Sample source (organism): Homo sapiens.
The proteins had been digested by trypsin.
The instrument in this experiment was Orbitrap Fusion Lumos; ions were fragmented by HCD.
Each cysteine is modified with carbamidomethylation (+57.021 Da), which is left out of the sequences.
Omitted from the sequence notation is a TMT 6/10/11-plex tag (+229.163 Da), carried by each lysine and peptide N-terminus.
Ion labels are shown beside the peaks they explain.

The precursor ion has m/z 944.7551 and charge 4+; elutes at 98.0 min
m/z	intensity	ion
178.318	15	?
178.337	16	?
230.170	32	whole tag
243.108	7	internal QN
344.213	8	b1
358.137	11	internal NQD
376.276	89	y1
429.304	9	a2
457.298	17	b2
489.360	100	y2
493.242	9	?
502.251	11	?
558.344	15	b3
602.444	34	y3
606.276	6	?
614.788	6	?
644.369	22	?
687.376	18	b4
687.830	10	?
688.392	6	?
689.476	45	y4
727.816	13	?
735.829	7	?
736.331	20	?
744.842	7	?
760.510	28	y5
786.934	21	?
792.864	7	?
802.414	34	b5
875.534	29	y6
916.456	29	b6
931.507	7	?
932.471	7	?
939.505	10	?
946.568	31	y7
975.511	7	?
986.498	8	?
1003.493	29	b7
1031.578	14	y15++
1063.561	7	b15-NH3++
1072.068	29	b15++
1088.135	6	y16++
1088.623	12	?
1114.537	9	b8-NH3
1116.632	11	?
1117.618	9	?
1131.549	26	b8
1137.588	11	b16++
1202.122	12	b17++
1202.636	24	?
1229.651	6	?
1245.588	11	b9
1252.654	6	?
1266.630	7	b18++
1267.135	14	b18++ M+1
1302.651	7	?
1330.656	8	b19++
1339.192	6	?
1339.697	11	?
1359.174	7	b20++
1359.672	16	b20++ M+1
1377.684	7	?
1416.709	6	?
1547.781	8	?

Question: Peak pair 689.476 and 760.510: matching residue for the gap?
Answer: Gap: 71.034 | Match: alanine (A) | Residue mass: 71.037

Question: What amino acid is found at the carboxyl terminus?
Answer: The residue is lysine (K).

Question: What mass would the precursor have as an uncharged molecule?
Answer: 3774.991 Da. Working: subtract the proton mass 1.00728 from the m/z, then multiply by 4.

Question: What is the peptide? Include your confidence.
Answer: NLTEDNSQNQDLIAKMEEQGLADASLLK
Assignment confidence: 99%

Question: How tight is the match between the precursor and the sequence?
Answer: Error in ppm: -0.1 (calculated m/z 944.7552).

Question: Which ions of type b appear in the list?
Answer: b1, b2, b3, b4, b5, b6, b7, b8, b9, b15, b16, b17, b18, b19 and b20.